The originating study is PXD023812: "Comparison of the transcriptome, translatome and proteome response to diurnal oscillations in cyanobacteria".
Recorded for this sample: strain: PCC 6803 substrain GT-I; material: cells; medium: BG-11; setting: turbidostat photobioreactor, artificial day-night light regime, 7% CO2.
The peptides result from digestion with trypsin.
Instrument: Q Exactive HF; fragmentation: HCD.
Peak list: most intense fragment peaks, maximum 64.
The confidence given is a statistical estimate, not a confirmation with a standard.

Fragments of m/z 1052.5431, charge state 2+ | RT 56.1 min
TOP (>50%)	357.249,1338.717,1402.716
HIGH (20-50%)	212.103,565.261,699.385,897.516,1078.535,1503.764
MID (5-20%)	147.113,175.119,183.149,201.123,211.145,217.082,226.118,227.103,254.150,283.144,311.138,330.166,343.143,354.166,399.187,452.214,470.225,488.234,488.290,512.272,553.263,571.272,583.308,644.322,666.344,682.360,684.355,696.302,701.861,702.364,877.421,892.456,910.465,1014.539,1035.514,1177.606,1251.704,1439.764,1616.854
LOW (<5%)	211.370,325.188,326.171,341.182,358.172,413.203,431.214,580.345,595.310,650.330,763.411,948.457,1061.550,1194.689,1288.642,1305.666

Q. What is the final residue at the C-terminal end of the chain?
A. Arginine (R).

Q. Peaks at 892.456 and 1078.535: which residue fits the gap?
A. A gap of 186.079 fits tryptophan (W), residue mass 186.079.

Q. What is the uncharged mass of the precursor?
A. The calculation (m/z − 1.00728) × 2 returns 2103.072 Da.

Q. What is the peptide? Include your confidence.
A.
  ASISELTPQVWEIM(+15.99)QTVR - 99%

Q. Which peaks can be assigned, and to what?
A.
y11 1402.716
y11-CH4SO 1338.717
y12 1503.764
y8 1078.535
b7 702.364
y12-CH4SO 1439.764
b5-H2O 470.225
y11^2+ 701.861
internal ISE 330.166
y7 892.456
b7-H2O 684.355
b3-H2O 254.150
y8-CH4SO 1014.539
y9 1177.606
y13 1616.854
b6-H2O 583.308
b5 488.234
y1 175.119
internal SELT 431.214
y6 763.411
y10-NH3 1288.642
y5 650.330
internal PQV 325.188
b4-H2O 341.182
y10 1305.666

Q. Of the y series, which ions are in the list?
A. y1, y5, y6, y7, y8, y9, y10, y11, y12 and y13.

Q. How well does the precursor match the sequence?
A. By calculation the m/z is 1052.5408, which means an error of +2.2 ppm.